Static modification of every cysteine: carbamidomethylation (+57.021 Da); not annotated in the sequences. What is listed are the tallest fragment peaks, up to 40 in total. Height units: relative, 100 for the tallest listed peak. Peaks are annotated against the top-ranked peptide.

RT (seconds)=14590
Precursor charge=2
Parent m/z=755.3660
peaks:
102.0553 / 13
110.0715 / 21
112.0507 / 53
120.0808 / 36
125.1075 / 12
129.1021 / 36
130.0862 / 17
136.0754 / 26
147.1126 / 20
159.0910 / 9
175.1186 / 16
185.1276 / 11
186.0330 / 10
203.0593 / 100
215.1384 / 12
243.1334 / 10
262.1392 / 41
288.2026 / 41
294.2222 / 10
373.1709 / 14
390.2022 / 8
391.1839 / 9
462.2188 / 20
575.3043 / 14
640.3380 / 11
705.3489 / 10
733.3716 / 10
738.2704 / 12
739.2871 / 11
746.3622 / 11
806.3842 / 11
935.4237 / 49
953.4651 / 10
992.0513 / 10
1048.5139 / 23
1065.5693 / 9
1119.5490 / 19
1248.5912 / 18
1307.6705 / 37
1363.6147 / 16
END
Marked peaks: 935.42 b7; 262.14 y2; 1307.67 y11; 129.10 y1-18; 120.08 immonium F; 1048.51 b8; 462.22 y4; 147.11 y1; 1119.55 b9; 1248.59 b10; 130.09 y1-17; 1363.61 b11; 575.30 y5; 373.17 y3-18; 102.06 immonium E; 215.14 internal LE-28; 746.36 prec-18^2+; 185.13 internal LA; 806.38 b6; 243.13 internal LE; 391.18 y3; 390.20 internal ELF
Possible sequences: {"(+42.01)-CLELFTELAEDK": "90%"}
Elemental formula: C66H104N14O24S | Mass error: +7.0 ppm | Explained intensity: 54% | Backbone bonds with an ion: 7 of 11 | Source protein: Heat shock protein HSP 90-alpha (HSP90AA1, P07900) | Organism: Homo sapiens | Residues whose order the peaks leave open: L2-T6

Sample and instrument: Source species: Homo sapiens. Sample conditions: strain: HCT116; material: cells; medium: SILAC RPMI 1640 with dialysed fetal bovine serum; method: triple SILAC, Q Exactive DDA Top12 proteome. The digest was prepared with trypsin. Frag. method: HCD.